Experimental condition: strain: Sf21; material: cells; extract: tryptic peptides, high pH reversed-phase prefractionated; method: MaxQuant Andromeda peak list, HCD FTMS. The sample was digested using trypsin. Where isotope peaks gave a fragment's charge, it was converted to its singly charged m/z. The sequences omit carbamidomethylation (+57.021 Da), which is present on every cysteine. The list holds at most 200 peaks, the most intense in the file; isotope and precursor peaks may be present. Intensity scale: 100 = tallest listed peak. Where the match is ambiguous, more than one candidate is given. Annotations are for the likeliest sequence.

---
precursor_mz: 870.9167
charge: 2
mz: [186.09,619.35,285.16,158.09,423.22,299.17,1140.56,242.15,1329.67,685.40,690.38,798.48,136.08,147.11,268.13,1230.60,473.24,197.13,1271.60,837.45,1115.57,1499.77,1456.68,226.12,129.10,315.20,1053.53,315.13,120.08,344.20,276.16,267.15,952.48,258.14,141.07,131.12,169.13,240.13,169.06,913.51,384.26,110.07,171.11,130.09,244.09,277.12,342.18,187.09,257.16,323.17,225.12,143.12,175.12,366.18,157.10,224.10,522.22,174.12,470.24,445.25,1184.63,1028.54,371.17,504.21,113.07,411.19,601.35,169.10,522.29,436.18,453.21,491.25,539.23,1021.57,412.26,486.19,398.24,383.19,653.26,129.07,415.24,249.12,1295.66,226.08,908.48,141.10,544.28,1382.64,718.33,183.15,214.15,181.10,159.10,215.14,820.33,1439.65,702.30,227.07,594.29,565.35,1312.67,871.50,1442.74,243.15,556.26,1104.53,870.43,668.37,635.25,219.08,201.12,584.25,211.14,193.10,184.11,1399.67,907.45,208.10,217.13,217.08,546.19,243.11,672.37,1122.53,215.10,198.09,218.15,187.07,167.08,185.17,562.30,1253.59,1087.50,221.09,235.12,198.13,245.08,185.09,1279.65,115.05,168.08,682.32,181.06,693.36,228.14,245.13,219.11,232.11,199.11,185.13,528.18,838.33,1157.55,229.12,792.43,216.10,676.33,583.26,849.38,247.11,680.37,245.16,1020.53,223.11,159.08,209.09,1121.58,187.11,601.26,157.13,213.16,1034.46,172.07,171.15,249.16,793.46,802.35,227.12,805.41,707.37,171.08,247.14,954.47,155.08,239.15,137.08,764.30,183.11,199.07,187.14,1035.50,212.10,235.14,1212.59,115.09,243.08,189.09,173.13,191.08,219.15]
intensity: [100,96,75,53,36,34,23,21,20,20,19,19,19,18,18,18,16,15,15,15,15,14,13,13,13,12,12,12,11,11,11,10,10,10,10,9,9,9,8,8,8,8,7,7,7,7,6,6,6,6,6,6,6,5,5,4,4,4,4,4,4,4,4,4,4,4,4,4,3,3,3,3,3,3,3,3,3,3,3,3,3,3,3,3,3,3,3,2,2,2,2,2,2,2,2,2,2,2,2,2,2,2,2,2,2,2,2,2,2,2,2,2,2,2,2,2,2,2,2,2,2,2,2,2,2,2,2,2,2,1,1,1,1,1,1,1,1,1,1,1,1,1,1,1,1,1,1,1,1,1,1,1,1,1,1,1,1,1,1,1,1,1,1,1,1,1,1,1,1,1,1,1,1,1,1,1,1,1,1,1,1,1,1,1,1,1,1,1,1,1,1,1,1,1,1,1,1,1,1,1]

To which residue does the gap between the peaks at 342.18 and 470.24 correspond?
The difference is 128.06, which corresponds to glutamine (Q), residue mass 128.06.

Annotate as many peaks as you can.
147.11 y1, 276.16 y2, 423.22 y3, 522.29 y4, 619.35 y5, 690.38 y6, 837.45 y7, 952.48 y8, 1053.53 y9, 1140.56 y10, 1271.60 y11, 1399.67 y12, 1456.68 y13, 186.09 b2, 285.16 b3, 342.18 b4, 470.24 b5, 129.10 y1-H2O, 130.09 y1-NH3, 258.14 y2-H2O, 672.37 y6-H2O, 1253.59 y11-H2O, 1382.64 y12-NH3, 1439.65 y13-NH3, 168.08 b2-H2O, 169.06 b2-NH3, 267.15 b3-H2O, 268.13 b3-NH3, 453.21 b5-NH3, 583.26 b6-H2O, 584.25 b6-NH3, 158.09 a2, 257.16 a3, 141.10 int. AP-CO, 143.12 int. AV-CO, 157.10 int. VG, 169.10 int. AP, 169.13 int. PV-CO, 171.08 int. ST-H2O, 171.11 int. AV, 189.09 int. ST, 191.08 int. MS-CO, 197.13 int. PV, 199.07 int. TD-H2O, 217.08 int. TD, 219.08 int. MS, 219.11 int. FA, 219.15 int. VF-CO, 228.14 int. AVG, 247.14 int. VF, 249.12 int. FE-CO, 277.12 int. FE, 344.20 int. PVF, 415.24 int. FAPV, 473.24 int. PVFE, 120.08 F immonium, 159.10 a2 13C, 187.09 b2 13C, 198.13 int. PV 13C

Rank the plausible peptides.
NAVGQMSTDFAPVFEK (secure)

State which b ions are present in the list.
b2, b3, b4 and b5.

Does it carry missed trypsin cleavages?
Missed cleavages: none.